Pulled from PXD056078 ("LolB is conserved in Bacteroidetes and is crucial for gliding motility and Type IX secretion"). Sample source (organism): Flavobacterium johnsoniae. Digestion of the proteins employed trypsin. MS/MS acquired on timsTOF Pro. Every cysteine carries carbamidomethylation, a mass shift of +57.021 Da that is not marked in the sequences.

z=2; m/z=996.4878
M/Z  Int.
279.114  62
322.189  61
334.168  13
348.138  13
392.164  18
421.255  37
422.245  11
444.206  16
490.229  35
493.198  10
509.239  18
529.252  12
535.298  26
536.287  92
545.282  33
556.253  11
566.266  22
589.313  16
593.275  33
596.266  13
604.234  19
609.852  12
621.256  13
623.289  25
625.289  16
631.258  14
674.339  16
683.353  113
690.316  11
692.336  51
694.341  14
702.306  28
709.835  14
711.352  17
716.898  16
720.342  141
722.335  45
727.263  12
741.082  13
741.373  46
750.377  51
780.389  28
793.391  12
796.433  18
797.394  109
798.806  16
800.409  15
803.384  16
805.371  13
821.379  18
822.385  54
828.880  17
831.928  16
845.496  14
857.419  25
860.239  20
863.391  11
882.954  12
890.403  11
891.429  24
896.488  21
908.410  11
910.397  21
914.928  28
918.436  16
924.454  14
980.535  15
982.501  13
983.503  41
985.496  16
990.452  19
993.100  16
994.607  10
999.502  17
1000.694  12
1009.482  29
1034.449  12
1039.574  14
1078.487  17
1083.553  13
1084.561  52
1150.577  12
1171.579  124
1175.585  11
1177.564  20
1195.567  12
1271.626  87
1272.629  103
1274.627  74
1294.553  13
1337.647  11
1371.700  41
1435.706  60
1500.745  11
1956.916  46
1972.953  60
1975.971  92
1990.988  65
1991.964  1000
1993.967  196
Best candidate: FMVDQVTSTSVNFN(deam)VFR (95%)
Elemental formula: C89H134N22O28S; Calculated monoisotopic mass: 1990.9459 Da; Intensity explained: 55%; Backbone bonds with an ion: 12 of 16; From protein: RagB/SusD domain protein (Fjoh_0404, A5FMX2); Organism: Flavobacterium johnsoniae; Precursor neutral mass: 1990.961 Da; Residues the ladder does not order: F1-M2, V3-D4, S10-V11, F16-R17
Ion assignments: b2 = 279.11, y2 = 322.19, y3 = 421.26, int. FN(deam)VF = 509.24, y4 = 536.29, b5-NH3 = 604.23, y5 = 683.35, b6 = 720.34, y13-H2O^2 = 741.37, y13^2 = 750.38, a7 = 793.39, y6 = 797.39, b7-H2O = 803.38, b7 = 821.38, y15^2 = 857.42, b8-H2O = 890.40, b8 = 908.41, y8 = 983.50, b9 = 1009.48, b10-H2O = 1078.49, y9 = 1084.56, y10 = 1171.58, b11-H2O = 1177.56, b11 = 1195.57, y11 = 1272.63, y12 = 1371.70, precursor = 1991.96